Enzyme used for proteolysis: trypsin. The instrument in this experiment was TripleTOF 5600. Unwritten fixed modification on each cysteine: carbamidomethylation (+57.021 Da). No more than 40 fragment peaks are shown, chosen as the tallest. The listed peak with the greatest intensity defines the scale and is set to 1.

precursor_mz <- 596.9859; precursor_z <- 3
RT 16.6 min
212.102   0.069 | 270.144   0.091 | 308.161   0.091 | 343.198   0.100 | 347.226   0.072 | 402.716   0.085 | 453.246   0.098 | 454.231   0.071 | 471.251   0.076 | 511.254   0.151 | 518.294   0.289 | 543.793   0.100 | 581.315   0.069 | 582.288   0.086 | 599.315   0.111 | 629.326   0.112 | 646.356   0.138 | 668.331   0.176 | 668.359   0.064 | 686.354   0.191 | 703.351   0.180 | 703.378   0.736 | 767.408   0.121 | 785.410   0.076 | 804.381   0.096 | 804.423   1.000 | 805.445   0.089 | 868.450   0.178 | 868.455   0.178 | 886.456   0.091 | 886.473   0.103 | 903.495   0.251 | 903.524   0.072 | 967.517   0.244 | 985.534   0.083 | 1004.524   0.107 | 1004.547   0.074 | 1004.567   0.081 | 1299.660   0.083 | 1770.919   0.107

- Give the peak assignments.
  347.226 [y3], 518.294 [y5], 646.356 [y6], 703.378 [y7], 804.423 [y8], 402.716 [y8++], 903.495 [y9], 1004.547 [y10], 343.198 [b3], 471.251 [b4], 599.315 [b6], 686.354 [b7], 785.410 [b8], 886.456 [b9], 985.534 [b10], 629.326 [y6-NH3], 543.793 [y11-NH3++], 212.102 [b2-H2O], 453.246 [b4-H2O], 454.231 [b4-NH3], 511.254 [b5-NH3], 581.315 [b6-H2O], 582.288 [b6-NH3], 668.331 [b7-H2O], 767.408 [b8-H2O], 868.450 [b9-H2O], 967.517 [b10-H2O]

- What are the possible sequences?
  QTLQGASVTVTGQGNSLK
Confidence: confident

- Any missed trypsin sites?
  None were missed.

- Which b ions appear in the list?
  b3, b4, b6, b7, b8, b9 and b10.

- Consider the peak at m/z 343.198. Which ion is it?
  Peak m/z 343.198 -> b3: the first 3 residues (QTL), charge 1+.